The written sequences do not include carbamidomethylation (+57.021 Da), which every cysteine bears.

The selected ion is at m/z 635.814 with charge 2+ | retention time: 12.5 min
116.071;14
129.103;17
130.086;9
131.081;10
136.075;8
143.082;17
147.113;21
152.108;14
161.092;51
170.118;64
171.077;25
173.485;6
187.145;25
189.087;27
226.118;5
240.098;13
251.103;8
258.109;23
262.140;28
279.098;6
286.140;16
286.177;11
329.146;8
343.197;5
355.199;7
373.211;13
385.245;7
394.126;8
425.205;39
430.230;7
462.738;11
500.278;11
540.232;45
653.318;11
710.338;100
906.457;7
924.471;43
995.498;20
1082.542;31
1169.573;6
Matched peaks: 147.113 is y1, 262.140 is y2, 425.205 is y3, 540.232 is y4, 653.318 is y5, 710.338 is y6, 924.471 is y7, 462.738 is y7^2+, 995.498 is y8, 1082.542 is y9, 1169.573 is y10, 189.087 is b2, 129.103 is y1-H2O, 130.086 is y1-NH3, 906.457 is y7-H2O, 171.077 is b2-H2O, 258.109 is b3-H2O, 329.146 is b4-H2O, 161.092 is a2, 251.103 is internal DY-CO, 279.098 is internal DY, 286.140 is internal GID, 286.177 is internal AK[+86.0368], 343.197 is internal AK[+86.0368]G, 355.199 is internal SAK[+86.0368]-H2O, 373.211 is internal SAK[+86.0368], 385.245 is internal K[+86.0368]GI, 394.126 is internal DYD, 430.230 is internal SAK[+86.0368]G, 136.075 is Imm-Y
Suggested sequence: TSSAK[+86.0368]GIDYDK, probability 0.90
PTMs: hydroxyisobutyrylation on K5
Elemental formula: C54H87N13O22
Calculated monoisotopic mass: 1269.6089 Da
Intensity explained: 78%
Protein match: Tryptophan--tRNA ligase, cytoplasmic (Wars1, P32921)
Position in protein: 96-106
Species: Mus musculus
Order not shown by the fragments: none

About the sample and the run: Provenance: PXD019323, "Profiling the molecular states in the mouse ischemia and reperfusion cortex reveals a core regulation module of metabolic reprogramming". In terms of species, the sample is from Mus musculus. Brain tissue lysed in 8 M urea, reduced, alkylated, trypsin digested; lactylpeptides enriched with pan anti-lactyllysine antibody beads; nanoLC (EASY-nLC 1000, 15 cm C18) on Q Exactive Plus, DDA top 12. Enzyme: trypsin. Recorded with HCD fragmentation (instrument: Q Exactive Plus).